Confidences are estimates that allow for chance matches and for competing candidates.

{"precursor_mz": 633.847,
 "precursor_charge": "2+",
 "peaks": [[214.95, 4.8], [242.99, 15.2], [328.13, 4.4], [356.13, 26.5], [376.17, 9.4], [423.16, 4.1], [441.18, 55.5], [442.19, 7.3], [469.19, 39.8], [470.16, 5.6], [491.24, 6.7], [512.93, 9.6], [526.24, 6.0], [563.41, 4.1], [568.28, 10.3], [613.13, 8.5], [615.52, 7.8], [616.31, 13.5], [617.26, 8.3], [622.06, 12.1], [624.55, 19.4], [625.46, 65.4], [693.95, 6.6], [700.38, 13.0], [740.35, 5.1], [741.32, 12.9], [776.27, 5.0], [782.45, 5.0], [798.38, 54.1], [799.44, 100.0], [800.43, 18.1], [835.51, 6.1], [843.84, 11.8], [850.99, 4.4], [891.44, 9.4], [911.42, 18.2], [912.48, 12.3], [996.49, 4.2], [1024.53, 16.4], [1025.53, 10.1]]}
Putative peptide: IELLGSYDPQK[+4.0251] 0.99
Theoretical neutral mass: 1265.6805 Da
Share of listed intensity explained: 54%
Protein: Low molecular weight phosphotyrosine protein phosphatase (ACP1, P24666)
Protein positions: 114-124
Organism: Homo sapiens
Order not shown by the fragments: I1-E2, S6-Y7, P9-K11
Peak identities:
mz,ion
441.18,a4
798.38,y7
469.19,b4
356.13,b3
624.55,precursor-H2O^2
911.42,y8
1024.53,y9
242.99,b2
741.32,y6
912.48,y8 13C
568.28,y10-H2O^2
1025.53,y9 13C
512.93,y9^2
376.17,y3
891.44,b8
491.24,y4
526.24,b5
470.16,b4 13C
776.27,b7
214.95,a2
328.13,a3

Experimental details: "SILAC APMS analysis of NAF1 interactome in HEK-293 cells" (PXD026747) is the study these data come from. Sample source (organism): Homo sapiens. Recorded for this sample: strain: Flp-In T-REx 293; material: cells; time: 3 h induction. Proteolysis was carried out with trypsin. Data were collected on LTQ Orbitrap Elite. Fragment masses are of low resolution, good to about 0.5 m/z.